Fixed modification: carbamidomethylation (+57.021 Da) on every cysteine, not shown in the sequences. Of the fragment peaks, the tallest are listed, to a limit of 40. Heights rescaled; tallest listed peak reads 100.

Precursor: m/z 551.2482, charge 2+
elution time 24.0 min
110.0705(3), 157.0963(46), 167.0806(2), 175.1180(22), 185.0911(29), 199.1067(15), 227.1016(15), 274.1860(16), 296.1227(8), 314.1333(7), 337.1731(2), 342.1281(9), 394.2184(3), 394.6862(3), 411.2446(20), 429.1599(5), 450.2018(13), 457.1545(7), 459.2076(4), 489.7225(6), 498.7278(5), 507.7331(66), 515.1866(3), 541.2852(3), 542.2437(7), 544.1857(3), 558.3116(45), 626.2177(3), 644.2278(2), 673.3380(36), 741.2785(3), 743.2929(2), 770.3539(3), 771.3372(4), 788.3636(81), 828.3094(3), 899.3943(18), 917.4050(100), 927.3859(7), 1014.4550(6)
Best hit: SPEDDFHVR (confident)
Calculated monoisotopic mass: 1100.4887 Da
Precursor error: -6.2 ppm
Matched intensity: 98%
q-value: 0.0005
Protein match: Acetyl-coenzyme A carboxylase carboxyl transferase subunit beta (accD, A5FJY2)
Location: 47-55
Observed mass: 1100.482 Da
Peptide ends: one end was not made by the enzyme
Annotation: [(110.0705, "imm H"), (157.0963, "a2"), (167.0806, "b2-H2O"), (175.1180, "y1"), (185.0911, "b2"), (199.1067, "int PE-CO"), (227.1016, "int PE"), (274.1860, "y2"), (296.1227, "b3-H2O"), (314.1333, "b3"), (337.1731, "y5^2+"), (342.1281, "int PED"), (394.2184, "y3-NH3"), (394.6862, "y6^2+"), (411.2446, "y3"), (429.1599, "b4"), (450.2018, "y7-H2O^2+"), (457.1545, "int PEDD"), (459.2076, "y7^2+"), (498.7278, "y8-H2O^2+"), (507.7331, "y8^2+"), (515.1866, "int DDFH"), (541.2852, "y4-NH3"), (542.2437, "precursor-H2O^2+"), (544.1857, "b5"), (558.3116, "y4"), (673.3380, "y5"), (741.2785, "int PEDDFH"), (770.3539, "y6-H2O"), (771.3372, "y6-NH3"), (788.3636, "y6"), (828.3094, "b7"), (899.3943, "y7-H2O"), (917.4050, "y7"), (927.3859, "b8"), (1014.4550, "y8")]

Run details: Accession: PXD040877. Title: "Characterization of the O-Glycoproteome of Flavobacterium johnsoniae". Material from Flavobacterium johnsoniae UW101 was analysed. Experimental condition: strain: UW101; material: soluble fraction; extract: SDS-PAGE gel bands, trypsin digest. Digestion enzyme: trypsin. Instrument of acquisition: Orbitrap Fusion Lumos.